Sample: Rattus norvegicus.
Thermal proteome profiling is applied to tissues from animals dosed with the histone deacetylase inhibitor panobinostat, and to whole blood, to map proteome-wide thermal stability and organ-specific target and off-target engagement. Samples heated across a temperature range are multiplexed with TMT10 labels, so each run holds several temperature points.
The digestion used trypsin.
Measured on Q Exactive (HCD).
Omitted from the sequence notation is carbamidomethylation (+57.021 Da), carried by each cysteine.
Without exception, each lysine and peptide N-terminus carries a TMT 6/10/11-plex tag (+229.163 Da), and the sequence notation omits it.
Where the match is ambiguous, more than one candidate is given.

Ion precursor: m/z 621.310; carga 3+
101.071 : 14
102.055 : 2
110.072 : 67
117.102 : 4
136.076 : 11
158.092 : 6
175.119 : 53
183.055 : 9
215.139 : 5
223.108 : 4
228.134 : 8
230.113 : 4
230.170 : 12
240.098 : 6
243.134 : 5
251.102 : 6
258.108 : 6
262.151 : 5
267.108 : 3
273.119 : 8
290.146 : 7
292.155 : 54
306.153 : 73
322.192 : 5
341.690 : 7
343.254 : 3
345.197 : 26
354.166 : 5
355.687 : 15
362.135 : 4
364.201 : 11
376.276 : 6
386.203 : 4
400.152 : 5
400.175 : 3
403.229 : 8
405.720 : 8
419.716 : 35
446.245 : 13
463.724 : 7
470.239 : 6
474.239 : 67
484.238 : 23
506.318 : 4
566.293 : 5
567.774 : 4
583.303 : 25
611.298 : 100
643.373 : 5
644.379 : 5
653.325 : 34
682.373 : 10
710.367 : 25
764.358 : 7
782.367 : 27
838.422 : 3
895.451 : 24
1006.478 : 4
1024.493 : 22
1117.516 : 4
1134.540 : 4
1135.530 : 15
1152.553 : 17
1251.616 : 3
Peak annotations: {"imm Q": 101.071, "imm E": 102.055, "imm H": 110.072, "imm Y": 136.076, "y1-NH3": 158.092, "y1": 175.119, "int(EL-CO)": 215.139, "int(SY-CO)": 223.108, "int(VQ)": 228.134, "int(QE-CO)": 230.113, "whole tag": 230.170, "int(QE-H2O)": 240.098, "int(EL)": 243.134, "int(SY)": 251.102, "int(QE)": 258.108, "int(EH)": 267.108, "y2-NH3": 273.119, "y2": 290.146, "b3^2": 306.153, "b1": 345.197, "b4^2": 355.687, "y3-NH3": 386.203, "y3": 403.229, "b5^2": 419.716, "a2": 446.245, "b2": 474.239, "b6^2": 484.238, "y4": 566.293, "y9-H2O^2": 567.774, "a3": 583.303, "b3": 611.298, "y5": 653.325, "a4": 682.373, "b4": 710.367, "y6-H2O": 764.358, "y6": 782.367, "b5": 838.422, "y7": 895.451, "y8-H2O": 1006.478, "y8": 1024.493, "y9-H2O": 1134.540, "y9-NH3": 1135.530, "y9": 1152.553, "y10": 1251.616}
Candidate peptides:
1. DEHVQELESYIDR, confident, 99%
Elemental formula: C77[13C]4H125N20[15N]O29; Bond coverage: 12 of 12; Protein match: Rab11 family-interacting protein 5 (Rab11fip5, A0A0G2K1W1); Protein positions: 1284-1296; Neutral mass: 1860.908 Da; Order taken from the database: none